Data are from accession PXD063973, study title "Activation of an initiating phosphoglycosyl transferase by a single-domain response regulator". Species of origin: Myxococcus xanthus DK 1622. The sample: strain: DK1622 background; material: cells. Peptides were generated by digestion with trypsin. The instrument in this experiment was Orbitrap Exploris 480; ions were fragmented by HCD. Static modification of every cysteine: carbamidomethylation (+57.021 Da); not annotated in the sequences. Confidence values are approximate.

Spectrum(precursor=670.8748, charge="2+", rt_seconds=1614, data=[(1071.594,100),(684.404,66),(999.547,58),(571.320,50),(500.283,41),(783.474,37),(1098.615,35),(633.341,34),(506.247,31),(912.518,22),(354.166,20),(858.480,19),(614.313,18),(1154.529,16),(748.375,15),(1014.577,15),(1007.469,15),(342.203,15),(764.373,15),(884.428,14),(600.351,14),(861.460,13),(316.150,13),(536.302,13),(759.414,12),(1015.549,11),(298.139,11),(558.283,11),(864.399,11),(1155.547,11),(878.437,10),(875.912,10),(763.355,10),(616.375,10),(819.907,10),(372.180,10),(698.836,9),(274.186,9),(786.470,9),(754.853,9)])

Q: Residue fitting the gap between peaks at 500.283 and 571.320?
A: The match is alanine (A): gap 71.037, residue mass 71.037.

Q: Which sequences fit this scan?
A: IEVSEVLAPEVR
Probability: 99%
Not ruled out: -

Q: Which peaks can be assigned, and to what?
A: [(274.186, "y2"), (298.139, "APE internal"), (316.150, "EVS internal"), (342.203, "b3"), (500.283, "y4"), (571.320, "y5"), (684.404, "y6"), (783.474, "y7"), (912.518, "y8"), (999.547, "y9"), (1098.615, "y10")]
Probably mixed in: EIELENKFENMGAQMVK (3+), giving b3 372.180, y6 633.341, y9 1007.469, y10 1154.529